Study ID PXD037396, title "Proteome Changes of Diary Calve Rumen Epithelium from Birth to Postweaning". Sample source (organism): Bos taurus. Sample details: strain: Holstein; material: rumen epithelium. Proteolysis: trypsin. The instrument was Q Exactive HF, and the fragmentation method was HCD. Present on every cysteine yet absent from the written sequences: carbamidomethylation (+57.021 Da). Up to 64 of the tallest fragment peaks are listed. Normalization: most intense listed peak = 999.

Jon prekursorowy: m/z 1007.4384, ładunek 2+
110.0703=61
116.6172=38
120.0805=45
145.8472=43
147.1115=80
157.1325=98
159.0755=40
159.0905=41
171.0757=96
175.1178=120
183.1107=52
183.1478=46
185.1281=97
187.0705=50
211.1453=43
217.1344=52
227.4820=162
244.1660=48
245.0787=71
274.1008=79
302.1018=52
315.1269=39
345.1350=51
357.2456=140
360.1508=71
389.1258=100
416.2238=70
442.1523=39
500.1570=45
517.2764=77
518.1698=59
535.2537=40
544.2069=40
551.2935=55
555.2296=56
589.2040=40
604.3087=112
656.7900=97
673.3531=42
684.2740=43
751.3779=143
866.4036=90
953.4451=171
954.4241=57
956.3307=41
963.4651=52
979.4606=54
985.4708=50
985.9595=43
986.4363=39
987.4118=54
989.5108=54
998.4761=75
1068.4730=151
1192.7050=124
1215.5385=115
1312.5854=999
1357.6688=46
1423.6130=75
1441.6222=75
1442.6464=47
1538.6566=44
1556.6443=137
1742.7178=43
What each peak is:
120.0805 → imm F
147.1115 → y1+
157.1325 → a2+
159.0755 → int(AS)
183.1478 → int(PI-CO)
185.1281 → b2+
187.0705 → int(GE)
211.1453 → int(PI)
244.1660 → a3+
274.1008 → int(SGE)
357.2456 → y3+
360.1508 → int(PFD)
389.1258 → int(SGED)
517.2764 → y4+
604.3087 → y5+
656.7900 → y11++
684.2740 → b7-H2O+
751.3779 → y6+
866.4036 → y7+
953.4451 → y8+
1068.4730 → y9+
1215.5385 → y10+
1312.5854 → y11+
1423.6130 → y12-H2O+
1441.6222 → y12+
1538.6566 → y13-H2O+
1556.6443 → y13+
1742.7178 → y15+
Proposed peptide: LASGEDEPFDSDFSCPIK, probability 0.99
Mods: only the fixed ones
Elemental formula: C87H128N20O33S
Calculated mass: 2012.8673 Da
Cleavages seen: 14 of 17
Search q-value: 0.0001
From protein: Nucleoporin 88 (NUP88, F6R672)
Protein positions: 378-395
Neutral mass: 2012.862 Da
Residues whose order the peaks leave open: L1-A2, G4-E5, P16-I17